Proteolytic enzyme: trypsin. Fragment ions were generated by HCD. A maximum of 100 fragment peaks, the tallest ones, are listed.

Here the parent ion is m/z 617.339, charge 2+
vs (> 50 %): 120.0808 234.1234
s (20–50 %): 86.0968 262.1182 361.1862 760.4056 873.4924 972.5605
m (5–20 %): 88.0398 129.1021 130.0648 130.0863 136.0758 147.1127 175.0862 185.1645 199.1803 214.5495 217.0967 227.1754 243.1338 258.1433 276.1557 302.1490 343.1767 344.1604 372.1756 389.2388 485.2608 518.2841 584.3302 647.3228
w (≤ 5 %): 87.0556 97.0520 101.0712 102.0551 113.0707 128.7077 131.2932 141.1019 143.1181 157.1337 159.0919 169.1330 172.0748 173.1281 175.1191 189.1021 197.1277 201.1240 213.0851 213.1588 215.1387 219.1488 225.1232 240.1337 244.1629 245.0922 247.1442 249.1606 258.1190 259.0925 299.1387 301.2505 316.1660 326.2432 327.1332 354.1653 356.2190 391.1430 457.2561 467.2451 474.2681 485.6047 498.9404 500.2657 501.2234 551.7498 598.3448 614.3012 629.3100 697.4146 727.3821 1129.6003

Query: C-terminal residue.
Residue: lysine (K).

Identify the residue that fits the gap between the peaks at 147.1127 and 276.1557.
A gap of 129.0430 fits glutamate (E), residue mass 129.0426.

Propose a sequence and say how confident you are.
NFVLLEELEK
Match confidence: near certain
Competing matches: nothing close

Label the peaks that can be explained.
147.1127: y1
276.1557: y2
389.2388: y3
518.2841: y4
647.3228: y5
760.4056: y6
873.4924: y7
972.5605: y8
262.1182: b2
361.1862: b3
474.2681: b4
129.1021: y1-18
130.0863: y1-17
258.1433: y2-18
500.2657: y4-18
629.3100: y5-18
245.0922: b2-17
343.1767: b3-18
344.1604: b3-17
87.0556: a1
234.1234: a2
185.1645: int VL-28
199.1803: int LL-28
213.1588: int VL
215.1387: int LE-28
219.1488: int FV-28
225.1232: int LE-18
227.1754: int LL
243.1338: int LE
247.1442: int FV
259.0925: int EE
326.2432: int VLL
354.1653: int LEE-18
356.2190: int LLE
372.1756: int LEE
485.2608: int LLEE
86.0968: imm. L/I
102.0551: imm. E
120.0808: imm. F

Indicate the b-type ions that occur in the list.
b2, b3 and b4.

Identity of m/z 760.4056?
m/z 760.4056 is due to y6, that is, the last 6 residues (LEELEK), charge 1+.

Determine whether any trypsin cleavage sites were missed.
No missed sites.